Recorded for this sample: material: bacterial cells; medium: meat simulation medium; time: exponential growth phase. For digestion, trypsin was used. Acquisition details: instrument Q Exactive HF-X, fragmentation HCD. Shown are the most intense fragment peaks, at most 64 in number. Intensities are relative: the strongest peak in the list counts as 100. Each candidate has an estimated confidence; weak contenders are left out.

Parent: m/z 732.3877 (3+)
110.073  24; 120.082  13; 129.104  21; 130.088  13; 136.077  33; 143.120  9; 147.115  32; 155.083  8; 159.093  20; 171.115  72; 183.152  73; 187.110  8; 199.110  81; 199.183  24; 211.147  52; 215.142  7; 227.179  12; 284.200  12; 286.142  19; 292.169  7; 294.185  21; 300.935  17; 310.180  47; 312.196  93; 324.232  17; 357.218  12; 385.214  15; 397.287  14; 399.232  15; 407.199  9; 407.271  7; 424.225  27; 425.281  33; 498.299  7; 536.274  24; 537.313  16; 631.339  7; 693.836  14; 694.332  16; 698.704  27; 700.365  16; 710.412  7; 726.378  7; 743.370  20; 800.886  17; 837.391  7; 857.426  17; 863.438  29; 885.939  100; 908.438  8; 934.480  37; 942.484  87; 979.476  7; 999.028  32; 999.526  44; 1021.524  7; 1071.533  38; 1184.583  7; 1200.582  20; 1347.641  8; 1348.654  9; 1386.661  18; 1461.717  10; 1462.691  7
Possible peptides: {"TPILGLDVWEHAYYLNYK": 0.99}
Monoisotopic mass: 2194.1099 Da
Error: +14.3 ppm
Intensity explained: 89%
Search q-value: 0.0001
Order taken from the database: none
Annotated peaks: {"147.115": "y1", "310.180": "y2", "424.225": "y3", "537.313": "y4", "863.438": "y6", "934.480": "y7", "1071.533": "y8", "536.274": "y8++", "1200.582": "y9", "1386.661": "y10", "693.836": "y10++", "743.370": "y11++", "800.886": "y12++", "857.426": "y13++", "885.939": "y14++", "942.484": "y15++", "999.028": "y16++", "698.704": "y17+++", "199.110": "b2", "312.196": "b3", "425.281": "b4", "710.412": "b7", "631.339": "b11++", "129.104": "y1-H2O", "130.088": "y1-NH3", "292.169": "y2-H2O", "407.199": "y3-NH3", "294.185": "b3-H2O", "407.271": "b4-H2O", "171.115": "a2", "284.200": "a3", "397.287": "a4", "726.378": "precursor-H2O+++", "183.152": "PI-CO internal", "199.183": "IL-CO internal", "211.147": "PI internal", "227.179": "IL internal", "286.142": "GLD internal", "324.232": "PIL internal", "385.214": "GLDV internal", "399.232": "LGLD internal", "110.073": "immonium H", "136.077": "immonium Y", "159.093": "immonium W", "694.332": "y10++ isotope", "999.526": "y16++ isotope"}